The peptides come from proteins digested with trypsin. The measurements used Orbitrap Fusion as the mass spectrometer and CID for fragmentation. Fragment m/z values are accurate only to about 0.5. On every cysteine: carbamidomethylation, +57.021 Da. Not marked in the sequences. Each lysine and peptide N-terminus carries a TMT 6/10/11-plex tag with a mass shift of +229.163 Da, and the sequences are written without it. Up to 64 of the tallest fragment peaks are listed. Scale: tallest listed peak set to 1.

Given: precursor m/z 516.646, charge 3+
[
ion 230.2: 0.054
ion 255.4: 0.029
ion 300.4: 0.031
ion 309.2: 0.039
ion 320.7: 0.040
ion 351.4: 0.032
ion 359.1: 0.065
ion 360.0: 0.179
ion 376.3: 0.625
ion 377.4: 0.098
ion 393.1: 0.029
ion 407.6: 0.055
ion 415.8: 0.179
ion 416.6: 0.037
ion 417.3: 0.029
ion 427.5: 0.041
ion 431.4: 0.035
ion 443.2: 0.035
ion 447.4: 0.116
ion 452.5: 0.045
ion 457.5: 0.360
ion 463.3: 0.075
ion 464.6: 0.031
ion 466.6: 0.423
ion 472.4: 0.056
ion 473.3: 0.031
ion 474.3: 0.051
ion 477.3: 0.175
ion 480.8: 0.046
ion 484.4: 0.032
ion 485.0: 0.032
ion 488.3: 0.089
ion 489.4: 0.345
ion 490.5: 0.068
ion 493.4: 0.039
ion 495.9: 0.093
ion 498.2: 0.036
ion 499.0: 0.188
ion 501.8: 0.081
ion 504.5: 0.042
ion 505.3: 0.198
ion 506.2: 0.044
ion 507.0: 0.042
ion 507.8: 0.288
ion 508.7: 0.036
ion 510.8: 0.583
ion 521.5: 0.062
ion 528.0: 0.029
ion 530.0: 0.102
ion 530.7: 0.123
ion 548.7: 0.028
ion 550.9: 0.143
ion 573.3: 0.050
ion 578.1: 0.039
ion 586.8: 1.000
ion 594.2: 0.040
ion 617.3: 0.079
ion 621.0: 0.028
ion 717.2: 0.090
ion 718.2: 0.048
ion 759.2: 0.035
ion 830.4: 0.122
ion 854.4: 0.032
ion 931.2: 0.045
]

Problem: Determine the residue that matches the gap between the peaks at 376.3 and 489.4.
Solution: Measured gap 113.1 versus residue mass 113.1: a match to leucine or isoleucine (L/I).

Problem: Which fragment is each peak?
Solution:
mz,ion
360.0,y4^2
376.3,y1
377.4,y1 M+1
415.8,b5^2
457.5,b6-H2O^2
466.6,b6^2
480.8,y6^2
489.4,y2
490.5,y2 M+1
510.8,prec-H2O^3
530.7,b7^2
586.8,b8^2
594.2,y8^2
617.3,y3
717.2,b4
830.4,b5

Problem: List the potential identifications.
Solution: MNIELTQLK, 99%